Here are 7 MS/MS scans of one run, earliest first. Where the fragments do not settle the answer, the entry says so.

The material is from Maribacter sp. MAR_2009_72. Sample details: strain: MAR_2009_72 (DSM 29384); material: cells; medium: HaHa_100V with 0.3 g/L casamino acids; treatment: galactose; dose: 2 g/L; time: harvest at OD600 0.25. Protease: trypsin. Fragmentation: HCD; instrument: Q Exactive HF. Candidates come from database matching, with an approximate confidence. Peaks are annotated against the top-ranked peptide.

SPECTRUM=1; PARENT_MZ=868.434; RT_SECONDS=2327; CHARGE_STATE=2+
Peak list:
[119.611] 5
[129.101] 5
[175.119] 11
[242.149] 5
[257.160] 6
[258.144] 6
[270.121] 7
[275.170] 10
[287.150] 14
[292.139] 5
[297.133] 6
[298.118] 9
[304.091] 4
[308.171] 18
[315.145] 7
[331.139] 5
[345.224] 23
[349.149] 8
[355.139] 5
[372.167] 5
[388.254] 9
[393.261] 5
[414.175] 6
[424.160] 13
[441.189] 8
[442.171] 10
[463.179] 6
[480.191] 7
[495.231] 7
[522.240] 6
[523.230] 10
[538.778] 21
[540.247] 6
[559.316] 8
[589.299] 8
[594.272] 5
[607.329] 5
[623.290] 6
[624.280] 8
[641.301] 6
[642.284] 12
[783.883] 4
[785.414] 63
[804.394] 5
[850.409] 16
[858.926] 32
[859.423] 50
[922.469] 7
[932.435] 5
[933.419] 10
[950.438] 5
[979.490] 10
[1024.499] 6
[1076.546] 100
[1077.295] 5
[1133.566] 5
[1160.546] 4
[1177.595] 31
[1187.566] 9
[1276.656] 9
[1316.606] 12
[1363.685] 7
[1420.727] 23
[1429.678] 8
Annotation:
175.12 → y1
345.22 → y3
559.32 → y5
785.41 → y7
922.47 → y8
979.49 → y9
1076.55 → y10
538.78 → y10^2
1177.60 → y11
589.30 → y11^2
1276.66 → y12
1363.69 → y13
1420.73 → y14
315.15 → b2
372.17 → b3
950.44 → b9
1160.55 → y11-NH3
297.13 → b2-H2O
298.12 → b2-NH3
355.14 → b3-NH3
441.19 → b4-H2O
442.17 → b4-NH3
540.25 → b5-H2O
641.30 → b6-H2O
642.28 → b6-NH3
932.44 → b9-H2O
933.42 → b9-NH3
287.15 → a2
858.93 → p-H2O^2
859.42 → p-NH3^2
292.14 → internal-PGH
331.14 → internal-WGS
Candidate: QWGSVTPGHPEVDVAR selected as M+1 [0.99]
Chemical formula: C76H115N23O24; Monoisotopic mass: 1733.8485 Da; Residues whose order the peaks leave open: Q1-W2, P10-E11, V12-D13, V14-A15

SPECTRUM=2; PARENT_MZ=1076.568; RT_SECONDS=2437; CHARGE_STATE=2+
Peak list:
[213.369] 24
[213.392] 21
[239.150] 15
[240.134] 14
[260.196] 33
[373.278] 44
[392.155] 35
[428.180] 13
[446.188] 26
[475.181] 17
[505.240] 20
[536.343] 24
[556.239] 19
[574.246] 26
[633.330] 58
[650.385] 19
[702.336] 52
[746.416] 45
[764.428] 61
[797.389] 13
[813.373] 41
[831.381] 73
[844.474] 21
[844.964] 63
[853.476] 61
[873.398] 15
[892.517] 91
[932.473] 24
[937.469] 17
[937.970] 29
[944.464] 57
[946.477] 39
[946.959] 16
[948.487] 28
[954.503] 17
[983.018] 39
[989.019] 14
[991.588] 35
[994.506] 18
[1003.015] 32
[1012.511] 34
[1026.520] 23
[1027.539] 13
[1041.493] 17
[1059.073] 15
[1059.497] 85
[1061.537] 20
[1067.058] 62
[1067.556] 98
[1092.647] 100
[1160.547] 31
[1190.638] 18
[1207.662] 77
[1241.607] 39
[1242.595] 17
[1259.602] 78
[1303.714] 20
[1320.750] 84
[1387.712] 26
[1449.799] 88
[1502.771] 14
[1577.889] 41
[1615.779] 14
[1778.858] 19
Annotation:
260.20 → y2
373.28 → y3
536.34 → y4
650.39 → y5
764.43 → y6
892.52 → y7
991.59 → y8
1092.65 → y9
1207.66 → y10
1320.75 → y11
1449.80 → y12
1577.89 → y13
853.48 → y14^2
954.50 → y16^2
983.02 → y17^2
1026.52 → y18^2
446.19 → b5
574.25 → b6
702.34 → b7
831.38 → b8
944.46 → b9
1059.50 → b10
1160.55 → b11
1259.60 → b12
1387.71 → b13
1615.78 → b15
1778.86 → b16
946.48 → b17^2
1003.02 → b18^2
1190.64 → y10-NH3
1303.71 → y11-NH3
844.47 → y14-H2O^2
844.96 → y14-NH3^2
428.18 → b5-H2O
556.24 → b6-H2O
813.37 → b8-H2O
1041.49 → b10-H2O
1241.61 → b12-H2O
1242.60 → b12-NH3
937.47 → b17-H2O^2
937.97 → b17-NH3^2
994.51 → b18-NH3^2
1067.06 → p-H2O^2
1067.56 → p-NH3^2
392.16 → internal-NNY
505.24 → internal-NNYL
Candidate: VSGSDQKELDTVKNNYLIK selected as M+1 [0.99]
Chemical formula: C93H155N25O33; Monoisotopic mass: 2150.1219 Da; Residues whose order the peaks leave open: S4-D5

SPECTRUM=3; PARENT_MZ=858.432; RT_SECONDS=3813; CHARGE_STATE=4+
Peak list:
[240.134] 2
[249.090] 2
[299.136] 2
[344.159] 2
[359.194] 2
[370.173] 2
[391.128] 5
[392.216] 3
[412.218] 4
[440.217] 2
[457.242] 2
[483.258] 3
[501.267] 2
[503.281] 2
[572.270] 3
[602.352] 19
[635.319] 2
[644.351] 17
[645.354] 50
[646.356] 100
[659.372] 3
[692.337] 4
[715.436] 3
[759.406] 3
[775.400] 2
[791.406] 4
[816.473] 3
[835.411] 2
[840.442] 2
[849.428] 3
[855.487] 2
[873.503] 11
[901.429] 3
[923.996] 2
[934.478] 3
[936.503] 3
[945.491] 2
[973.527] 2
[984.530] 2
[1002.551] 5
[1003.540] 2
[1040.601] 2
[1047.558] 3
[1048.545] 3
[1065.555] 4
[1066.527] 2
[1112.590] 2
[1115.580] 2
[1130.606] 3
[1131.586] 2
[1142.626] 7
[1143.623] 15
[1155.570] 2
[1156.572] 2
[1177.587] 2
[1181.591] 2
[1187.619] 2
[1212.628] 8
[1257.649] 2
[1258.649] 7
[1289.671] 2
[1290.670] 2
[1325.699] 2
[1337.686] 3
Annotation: -
Candidate: unidentified

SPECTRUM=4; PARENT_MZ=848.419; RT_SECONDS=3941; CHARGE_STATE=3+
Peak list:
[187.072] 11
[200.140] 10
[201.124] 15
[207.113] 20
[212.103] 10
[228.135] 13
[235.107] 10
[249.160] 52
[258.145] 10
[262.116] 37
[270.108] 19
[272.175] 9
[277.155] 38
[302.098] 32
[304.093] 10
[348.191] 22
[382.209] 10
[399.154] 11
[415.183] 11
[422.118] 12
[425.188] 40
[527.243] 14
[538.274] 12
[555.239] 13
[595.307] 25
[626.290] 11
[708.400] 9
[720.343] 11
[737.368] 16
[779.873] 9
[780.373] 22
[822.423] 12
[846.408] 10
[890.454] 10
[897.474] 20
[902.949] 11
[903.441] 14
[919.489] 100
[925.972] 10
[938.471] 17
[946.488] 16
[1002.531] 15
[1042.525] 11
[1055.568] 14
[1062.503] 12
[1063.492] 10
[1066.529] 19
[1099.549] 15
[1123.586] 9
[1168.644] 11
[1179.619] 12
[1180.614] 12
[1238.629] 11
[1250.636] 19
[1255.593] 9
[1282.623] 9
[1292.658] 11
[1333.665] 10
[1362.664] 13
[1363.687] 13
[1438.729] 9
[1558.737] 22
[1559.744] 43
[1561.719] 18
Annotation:
595.31 → y5
708.40 → y6
822.42 → y7
919.49 → y8
1066.53 → y9
1179.62 → y10
1250.64 → y11
902.95 → y17^2
262.12 → b2
425.19 → b3
538.27 → b4
737.37 → b6
1362.66 → b13
1002.53 → y9-CH4SO
720.34 → b6-NH3
228.14 → internal-GVA
270.11 → internal-PGD
302.10 → internal-GDE
348.19 → internal-YIA
382.21 → internal-PNIG
399.15 → internal-PGDE
1180.61 → y10+i
Candidate: FNYIAQPGDEGVALM[Oxidation]PNIGIYDK selected as M+2 [0.99]
Chemical formula: C115H173N27O36S; Monoisotopic mass: 2540.2257 Da; Residues whose order the peaks leave open: F1-N2, A5-Q6, P7-V12, G19-K23

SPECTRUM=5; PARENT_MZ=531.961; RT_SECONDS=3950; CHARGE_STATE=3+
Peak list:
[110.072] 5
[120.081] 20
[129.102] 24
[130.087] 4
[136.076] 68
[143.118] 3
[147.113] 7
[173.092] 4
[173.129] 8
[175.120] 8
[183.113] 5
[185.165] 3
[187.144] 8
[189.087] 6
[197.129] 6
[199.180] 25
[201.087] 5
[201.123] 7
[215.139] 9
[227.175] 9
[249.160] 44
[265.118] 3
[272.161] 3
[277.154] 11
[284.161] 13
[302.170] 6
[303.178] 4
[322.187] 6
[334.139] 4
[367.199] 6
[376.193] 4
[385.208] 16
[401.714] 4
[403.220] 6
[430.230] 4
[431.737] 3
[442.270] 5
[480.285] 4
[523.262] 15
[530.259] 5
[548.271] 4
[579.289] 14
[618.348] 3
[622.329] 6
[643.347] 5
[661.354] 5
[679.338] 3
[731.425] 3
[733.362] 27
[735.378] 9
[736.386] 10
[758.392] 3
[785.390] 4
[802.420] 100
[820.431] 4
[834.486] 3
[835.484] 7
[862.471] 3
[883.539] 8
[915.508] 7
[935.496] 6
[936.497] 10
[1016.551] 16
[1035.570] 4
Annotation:
175.12 → y1
376.19 → y3
523.26 → y4
622.33 → y5
802.42 → y7
401.71 → y7^2
915.51 → y8
1016.55 → y9
277.15 → b2
785.39 → y7-NH3
661.35 → b6-H2O
249.16 → a2
173.13 → internal-SI-CO
183.11 → internal-T[Dehydrated]V
187.14 → internal-IT-CO
189.09 → internal-TS
197.13 → internal-IT-H2O
201.12 → internal-SI
215.14 → internal-IT
265.12 → internal-YT
284.16 → internal-TSI-H2O
302.17 → internal-TSI
403.22 → internal-TSIT
120.08 → imm(F)
136.08 → imm(Y)
Candidate: LYTSITIPT[Dehydrated]VFNSR [0.90]
Chemical formula: C74H116N18O21; Monoisotopic mass: 1592.8562 Da; Residues whose order the peaks leave open: L1-Y2, T3-I5, P8-T9, N12-S13

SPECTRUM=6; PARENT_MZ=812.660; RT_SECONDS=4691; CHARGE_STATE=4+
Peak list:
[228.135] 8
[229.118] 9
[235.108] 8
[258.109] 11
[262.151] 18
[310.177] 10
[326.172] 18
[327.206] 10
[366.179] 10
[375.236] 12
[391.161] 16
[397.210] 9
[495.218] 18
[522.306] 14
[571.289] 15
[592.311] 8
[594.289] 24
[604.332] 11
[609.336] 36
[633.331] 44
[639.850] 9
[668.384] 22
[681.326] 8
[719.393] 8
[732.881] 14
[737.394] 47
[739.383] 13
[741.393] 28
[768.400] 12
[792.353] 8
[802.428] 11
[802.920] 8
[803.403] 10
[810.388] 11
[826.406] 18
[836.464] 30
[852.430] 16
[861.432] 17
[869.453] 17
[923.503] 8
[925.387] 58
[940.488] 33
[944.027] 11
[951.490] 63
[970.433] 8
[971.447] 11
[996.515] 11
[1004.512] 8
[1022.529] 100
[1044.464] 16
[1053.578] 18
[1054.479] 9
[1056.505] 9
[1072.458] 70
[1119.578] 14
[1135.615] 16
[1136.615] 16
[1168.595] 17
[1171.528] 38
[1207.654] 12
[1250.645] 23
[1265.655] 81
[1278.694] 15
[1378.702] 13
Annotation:
262.15 → y2
375.24 → y3
522.31 → y4
609.34 → y5
737.39 → y6
836.46 → y7
951.49 → y8
1022.53 → y9
1135.62 → y10
1250.65 → y11
1378.70 → y13
327.21 → b3
668.38 → b6
923.50 → b9
1136.62 → b11
1207.65 → b12
604.33 → b12^2
1278.69 → b13
639.85 → b13^2
732.88 → b15^2
768.40 → b16^2
861.43 → b18^2
1056.51 → b22^2
592.31 → y5-NH3
1004.51 → y9-H2O
310.18 → b3-NH3
852.43 → b18-H2O^2
228.14 → internal-NL
229.12 → internal-DI
235.11 → internal-SF
258.11 → internal-AGE
391.16 → internal-ADFG
Candidate: VNLANRPGTVNAAGEAADFGADIADVQSFLSR selected as M+1 [0.99]
Chemical formula: C139H220N42O48; Monoisotopic mass: 3245.6065 Da; Residues whose order the peaks leave open: V1-L3, A4-R6, P7-T9, V10-N11, G14-E15, A17-D18, G20-A21, S31-R32

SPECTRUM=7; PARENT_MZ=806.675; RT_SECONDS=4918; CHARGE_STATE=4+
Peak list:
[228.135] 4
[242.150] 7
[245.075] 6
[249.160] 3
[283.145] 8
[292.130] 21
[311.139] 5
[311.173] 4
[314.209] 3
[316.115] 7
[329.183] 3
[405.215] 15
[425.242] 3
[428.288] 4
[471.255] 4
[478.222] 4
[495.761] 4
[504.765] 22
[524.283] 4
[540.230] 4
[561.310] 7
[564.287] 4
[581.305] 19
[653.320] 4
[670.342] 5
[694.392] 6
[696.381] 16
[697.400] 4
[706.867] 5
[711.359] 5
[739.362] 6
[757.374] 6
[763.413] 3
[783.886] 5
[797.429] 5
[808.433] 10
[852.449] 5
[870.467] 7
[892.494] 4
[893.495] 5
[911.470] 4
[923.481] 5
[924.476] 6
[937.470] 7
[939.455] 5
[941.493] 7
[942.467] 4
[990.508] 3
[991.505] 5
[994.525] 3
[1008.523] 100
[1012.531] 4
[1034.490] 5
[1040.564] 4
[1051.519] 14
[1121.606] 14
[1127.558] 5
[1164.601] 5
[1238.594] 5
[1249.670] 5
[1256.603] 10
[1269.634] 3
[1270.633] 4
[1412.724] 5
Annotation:
696.38 → y6
797.43 → y7
911.47 → y8
1008.52 → y9
504.77 → y9^2
1121.61 → y10
561.31 → y10^2
1249.67 → y11
1412.72 → y12
706.87 → y12^2
763.41 → y13^2
994.53 → y27^3
242.15 → b2
670.34 → b6
757.37 → b7
870.47 → b8
941.49 → b9
1012.53 → b10
1127.56 → b11
1256.60 → b12
990.51 → y9-H2O
991.51 → y9-NH3
495.76 → y9-H2O^2
540.23 → b5-NH3
653.32 → b6-NH3
739.36 → b7-H2O
852.45 → b8-H2O
923.48 → b9-H2O
924.48 → b9-NH3
1238.59 → b12-H2O
245.08 → internal-DE
292.13 → internal-YQ
311.17 → internal-LQS-H2O
314.21 → internal-LSL
316.12 → internal-GEE
329.18 → internal-LQS
405.22 → internal-LYQ
Candidate: QLGEELSLAADELQSLLYQIPNTPHTSVR selected as M+1 [0.98]
Chemical formula: C141H228N38O48; Monoisotopic mass: 3221.6568 Da; Residues whose order the peaks leave open: Q1-L2, G3-L6, L13-L16, P24-R29